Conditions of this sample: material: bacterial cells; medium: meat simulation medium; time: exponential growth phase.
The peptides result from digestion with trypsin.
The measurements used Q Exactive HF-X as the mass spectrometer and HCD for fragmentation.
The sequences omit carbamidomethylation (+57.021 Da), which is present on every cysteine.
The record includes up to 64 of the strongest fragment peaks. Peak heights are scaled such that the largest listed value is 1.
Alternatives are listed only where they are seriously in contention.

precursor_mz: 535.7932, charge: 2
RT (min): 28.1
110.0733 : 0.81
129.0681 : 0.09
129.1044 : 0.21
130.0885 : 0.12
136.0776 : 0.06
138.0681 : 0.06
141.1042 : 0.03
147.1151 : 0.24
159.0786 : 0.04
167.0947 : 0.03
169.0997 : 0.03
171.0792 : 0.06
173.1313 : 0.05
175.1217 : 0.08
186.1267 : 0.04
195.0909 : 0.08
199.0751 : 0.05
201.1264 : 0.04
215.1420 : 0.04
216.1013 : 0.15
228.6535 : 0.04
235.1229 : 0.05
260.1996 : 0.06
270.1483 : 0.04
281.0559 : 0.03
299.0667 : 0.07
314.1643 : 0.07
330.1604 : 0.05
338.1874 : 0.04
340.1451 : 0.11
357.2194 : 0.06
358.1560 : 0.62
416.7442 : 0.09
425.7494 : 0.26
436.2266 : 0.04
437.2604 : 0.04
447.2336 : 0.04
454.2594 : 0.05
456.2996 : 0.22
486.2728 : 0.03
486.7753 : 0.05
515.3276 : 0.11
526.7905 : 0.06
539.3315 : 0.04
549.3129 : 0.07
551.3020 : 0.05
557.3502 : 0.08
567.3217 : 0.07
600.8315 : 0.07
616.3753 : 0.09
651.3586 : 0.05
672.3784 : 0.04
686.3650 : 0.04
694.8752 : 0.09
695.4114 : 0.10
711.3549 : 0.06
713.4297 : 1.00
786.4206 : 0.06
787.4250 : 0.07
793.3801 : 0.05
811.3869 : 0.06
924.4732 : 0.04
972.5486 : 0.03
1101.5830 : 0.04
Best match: YGHPTGPTLK (confidence 0.99)
Mods: none
Elemental formula: C49H75N13O14
Monoisotopic mass: 1069.5556 Da
Matched intensity: 67%
Bond coverage: 7 of 9
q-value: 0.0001
Protein: MBL fold metallo-hydrolase (CNY62_11615, A0A1D2LHJ4)
Position in protein: 238-247
Protein's organism: Brochothrix thermosphacta
Neutral mass: 1069.572 Da
Residues whose order the peaks leave open: G6-T8
Fragment assignments: 110.07: immonium H, 129.10: y1-H2O+, 130.09: y1-NH3+, 136.08: immonium Y, 147.12: y1+, 159.08: int. TG, 167.09: int. GH-CO, 195.09: int. GH, 215.14: int. TL, 235.12: int. HP, 260.20: y2+, 330.16: a3+, 340.15: b3-H2O+, 357.22: y7++, 358.16: b3+, 416.74: y8-H2O++, 425.75: y8++, 454.26: y9++, 515.33: y5+, 526.79: parent-H2O++, 567.32: int. PTGPTL, 616.38: y6+, 713.43: y7+, 793.38: b8-H2O+, 811.39: b8+, 924.47: b9+